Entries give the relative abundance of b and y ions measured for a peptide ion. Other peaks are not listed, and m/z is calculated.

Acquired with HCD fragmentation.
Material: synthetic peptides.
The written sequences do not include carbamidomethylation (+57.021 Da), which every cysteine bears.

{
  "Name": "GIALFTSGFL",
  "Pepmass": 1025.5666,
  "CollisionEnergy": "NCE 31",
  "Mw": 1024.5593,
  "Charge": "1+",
  "mz": [171.113,242.150,279.170,336.192,355.234,423.224,502.302,524.271,603.350,671.340,690.382,747.404,784.424,894.472],
  "rel": [176,999,148,55,270,60,61,150,73,91,45,76,34,62],
  "annotation": ["b2","b3","y2","y3","b4","y4","b5","y5","b6","y6","b7","b8","y7","b9"]
}

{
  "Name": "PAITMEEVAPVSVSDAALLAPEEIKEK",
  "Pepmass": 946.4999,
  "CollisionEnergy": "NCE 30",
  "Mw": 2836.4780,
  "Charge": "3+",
  "mz": [147.113,169.097,276.155,282.181,383.229,404.250,436.740,472.258,514.269,517.334,643.312,646.377,772.355,850.459,871.423,872.472,942.460,943.509,948.520,984.038,1033.573,1056.594,1138.581,1169.678,1240.715,1311.752,1513.811],
  "rel": [93,420,42,228,200,170,77,43,114,55,149,44,247,70,343,999,799,893,217,147,67,528,140,189,187,84,111],
  "annotation": ["y1","b2","y2","b3","b4","y3","y7^2","y8^2","b5","y4","b6","y5","b7","y16^2","b8","y7","b9","y8","y18^2","y19^2","y20^2","y9","b11","y10","y11","y12","y14"]
}

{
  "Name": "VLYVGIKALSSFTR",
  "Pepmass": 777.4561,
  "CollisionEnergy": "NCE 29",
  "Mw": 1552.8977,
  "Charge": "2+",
  "mz": [175.119,213.160,376.223,423.235,455.261,475.292,510.267,532.313,540.314,589.848,597.299,645.397,671.380,710.383,727.922,773.492,781.420,844.529,909.515,957.613,1022.599,1044.645,1079.621,1178.689,1341.753],
  "rel": [94,358,557,21,38,77,76,191,205,440,167,122,999,209,292,36,511,81,565,67,123,15,756,233,157],
  "annotation": ["y1","b2","b3","y3","y8^2","b4","y4","b5","y10^2","y11^2","y5","b6","y12^2","y6","y13^2","b7","y7","b8","y8","b9","y9","b10","y10","y11","y12"]
}

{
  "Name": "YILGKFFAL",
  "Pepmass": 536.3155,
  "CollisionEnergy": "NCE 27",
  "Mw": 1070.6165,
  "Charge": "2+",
  "mz": [132.102,203.139,277.155,350.207,390.239,398.242,454.784,497.276,575.355,625.371,682.392,722.424,795.476,869.492,908.560,940.529],
  "rel": [109,57,437,8,23,19,9,25,14,40,313,18,999,52,63,75],
  "annotation": ["y1","y2","b2","y3","b3","y7^2","y8^2","y4","b5","y5","y6","b6","y7","b7","y8","b8"]
}

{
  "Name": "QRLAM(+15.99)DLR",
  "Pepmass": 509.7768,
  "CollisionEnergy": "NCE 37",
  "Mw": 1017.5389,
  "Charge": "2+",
  "mz": [175.119,285.167,288.203,366.179,398.251,403.230,616.324,621.302,731.350,734.387,844.435],
  "rel": [145,36,999,7,7,13,4,12,128,16,5],
  "annotation": ["y1","b2","y2","b6^2","b3","y3","b5","y5","b6","y6","b7"]
}

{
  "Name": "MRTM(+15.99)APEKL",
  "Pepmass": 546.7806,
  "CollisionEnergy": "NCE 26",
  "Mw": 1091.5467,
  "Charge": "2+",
  "mz": [132.102,260.197,288.149,304.138,352.665,417.186,481.233,486.292,536.232,557.329,607.269,704.322,833.364,961.459],
  "rel": [31,259,17,22,53,26,151,111,60,17,458,37,999,72],
  "annotation": ["y1","y2","b2","b5^2","b6^2","b7^2","b8^2","y4","b4","y5","b5","b6","b7","b8"]
}